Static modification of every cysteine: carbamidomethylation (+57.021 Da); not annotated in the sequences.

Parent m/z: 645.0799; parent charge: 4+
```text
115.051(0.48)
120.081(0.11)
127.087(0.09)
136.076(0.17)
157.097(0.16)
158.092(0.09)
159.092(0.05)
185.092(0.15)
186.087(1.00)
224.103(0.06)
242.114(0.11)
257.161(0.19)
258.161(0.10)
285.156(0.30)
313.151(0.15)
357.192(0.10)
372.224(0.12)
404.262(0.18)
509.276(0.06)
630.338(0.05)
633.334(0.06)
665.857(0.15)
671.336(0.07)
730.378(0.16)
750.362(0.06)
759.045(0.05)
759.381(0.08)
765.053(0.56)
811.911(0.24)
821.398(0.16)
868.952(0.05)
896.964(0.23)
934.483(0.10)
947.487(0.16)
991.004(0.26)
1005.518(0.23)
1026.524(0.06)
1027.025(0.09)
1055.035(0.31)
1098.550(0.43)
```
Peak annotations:
b(1)	115.051
Y immonium	136.076
internal-PS-CO	157.097
a(2)	158.092
internal-PS	185.092
b(2)	186.087
internal-PSG-H2O	224.103
internal-PSG	242.114
a(3)	257.161
b(3)	285.156
internal-PSGA	313.151
y(3)	404.262
y(8)++	509.276
y(10)++	630.338
y(5)	633.334
y(11)++	665.857
y(12)++	730.378
y(21)+++	765.053
y(13)++	811.911
y(15)++	896.964
y(16)++	947.487
y(17)++	991.004
y(18)++	1026.524
y(18)++ 13C	1027.025
y(19)++	1055.035
y(20)++	1098.550
Likeliest peptide: [Carbamyl]-AAVPSGASTGIYEALELRDNDKTR, very strong
PTMs: carbamylation on the N-terminus | Formula: C108H177N33O40 | Intensity explained: 81% | Cleavages seen: 16 of 23 | Measured neutral mass: 2576.290 Da

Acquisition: This sample is of Homo sapiens origin. Experimental condition: extract: whole proteome; method: triplex SILAC (light/medium/heavy), basic reversed-phase fractionation, Q Exactive; silac mix: light DMSO, medium lenalidomide 1 uM, heavy lenalidomide 10 uM; fraction: 05. The protease here was trypsin. Method used for fragmentation: HCD.